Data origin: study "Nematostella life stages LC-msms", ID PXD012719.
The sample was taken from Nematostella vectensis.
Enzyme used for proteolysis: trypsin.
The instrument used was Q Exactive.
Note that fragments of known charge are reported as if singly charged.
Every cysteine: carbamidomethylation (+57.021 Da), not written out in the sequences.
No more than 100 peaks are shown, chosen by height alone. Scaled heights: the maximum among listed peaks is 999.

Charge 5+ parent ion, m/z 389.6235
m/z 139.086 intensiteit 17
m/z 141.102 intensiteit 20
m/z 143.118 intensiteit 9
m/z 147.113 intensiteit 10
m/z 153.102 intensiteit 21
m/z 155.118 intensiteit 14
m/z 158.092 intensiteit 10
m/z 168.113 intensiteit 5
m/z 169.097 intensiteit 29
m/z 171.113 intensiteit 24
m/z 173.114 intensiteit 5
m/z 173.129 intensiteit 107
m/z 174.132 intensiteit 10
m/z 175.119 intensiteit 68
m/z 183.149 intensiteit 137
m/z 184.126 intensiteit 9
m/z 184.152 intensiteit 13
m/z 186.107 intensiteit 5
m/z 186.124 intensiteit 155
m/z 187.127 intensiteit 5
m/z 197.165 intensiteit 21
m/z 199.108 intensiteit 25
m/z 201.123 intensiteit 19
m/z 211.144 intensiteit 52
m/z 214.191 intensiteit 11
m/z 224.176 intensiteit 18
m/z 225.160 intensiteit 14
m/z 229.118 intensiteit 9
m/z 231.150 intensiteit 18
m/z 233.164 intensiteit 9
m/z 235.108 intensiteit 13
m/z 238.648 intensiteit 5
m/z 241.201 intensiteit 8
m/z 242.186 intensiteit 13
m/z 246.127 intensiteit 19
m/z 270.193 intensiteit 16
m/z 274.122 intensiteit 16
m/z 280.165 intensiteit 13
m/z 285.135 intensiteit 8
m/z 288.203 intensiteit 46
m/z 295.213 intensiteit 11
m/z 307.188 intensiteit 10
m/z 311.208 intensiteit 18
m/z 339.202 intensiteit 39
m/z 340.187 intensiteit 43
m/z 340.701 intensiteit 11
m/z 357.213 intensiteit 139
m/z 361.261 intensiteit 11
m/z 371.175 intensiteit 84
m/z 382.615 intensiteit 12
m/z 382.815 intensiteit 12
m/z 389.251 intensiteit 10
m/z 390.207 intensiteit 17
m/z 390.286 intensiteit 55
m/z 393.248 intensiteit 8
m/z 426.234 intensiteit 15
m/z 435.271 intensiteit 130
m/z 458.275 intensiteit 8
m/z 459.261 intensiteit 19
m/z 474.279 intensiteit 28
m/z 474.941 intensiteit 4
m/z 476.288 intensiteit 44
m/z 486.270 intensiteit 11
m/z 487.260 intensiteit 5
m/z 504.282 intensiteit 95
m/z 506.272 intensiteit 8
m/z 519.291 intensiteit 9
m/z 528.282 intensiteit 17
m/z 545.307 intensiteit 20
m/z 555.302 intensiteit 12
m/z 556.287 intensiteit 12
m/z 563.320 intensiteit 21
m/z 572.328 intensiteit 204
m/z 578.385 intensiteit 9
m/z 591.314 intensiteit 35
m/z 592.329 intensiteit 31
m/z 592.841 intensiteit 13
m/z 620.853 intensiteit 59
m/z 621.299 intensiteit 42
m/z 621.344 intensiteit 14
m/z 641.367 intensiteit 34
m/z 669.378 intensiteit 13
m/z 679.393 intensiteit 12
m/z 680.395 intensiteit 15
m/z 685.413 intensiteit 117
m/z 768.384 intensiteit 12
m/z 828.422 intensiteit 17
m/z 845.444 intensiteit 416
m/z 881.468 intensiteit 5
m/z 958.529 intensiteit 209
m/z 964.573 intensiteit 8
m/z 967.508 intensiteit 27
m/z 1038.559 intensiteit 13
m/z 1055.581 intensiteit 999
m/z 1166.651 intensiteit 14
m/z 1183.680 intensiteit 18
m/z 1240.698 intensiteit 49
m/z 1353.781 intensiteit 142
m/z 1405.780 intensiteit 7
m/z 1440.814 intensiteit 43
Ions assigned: 143.118 = LG-CO internal | 158.092 = y1-NH3 | 171.113 = LG internal | 173.129 = SL-CO internal | 174.132 = SL-CO internal 13C | 175.119 = y1 | 183.149 = PL-CO internal | 184.152 = PL-CO internal 13C | 186.124 = GK internal | 187.127 = GK internal 13C | 201.123 = SL internal | 211.144 = PL internal | 214.191 = a2 | 224.176 = b2-H2O | 225.160 = b2-NH3 | 229.118 = LD internal | 235.108 = FS internal | 242.186 = b2 | 246.127 = LC-CO internal | 270.193 = y2-H2O | 274.122 = LC internal | 285.135 = HF internal | 288.203 = y2 | 339.202 = b3-H2O | 340.187 = b3-NH3 | 357.213 = b3 | 371.175 = PLC internal | 435.271 = y3 | 476.288 = a4 | 486.270 = b4-H2O | 487.260 = b4-NH3 | 504.282 = b4 | 555.302 = y4-NH3 | 563.320 = a5 | 572.328 = y4 | 591.314 = b5 | 620.853 = y10²⁺ | 621.344 = b11-H2O²⁺ | 685.413 = y5 | 768.384 = PLCLHF internal | 828.422 = y6-NH3 | 845.444 = y6 | 958.529 = y7 | 1038.559 = y8-NH3 | 1055.581 = y8 | 1166.651 = y9-NH3 | 1183.680 = y9 | 1240.698 = y10 | 1353.781 = y11 | 1440.814 = y12
First choice: KLDFSLGKPLCLHFLR - secure
Modified residues: only the fixed ones; Calculated monoisotopic mass: 1943.0815 Da; Explained intensity: 83%; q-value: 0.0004; Protein: Cyclin B (NEMVEDRAFT_v1g126046, A7SPG5); Protein positions: 158-173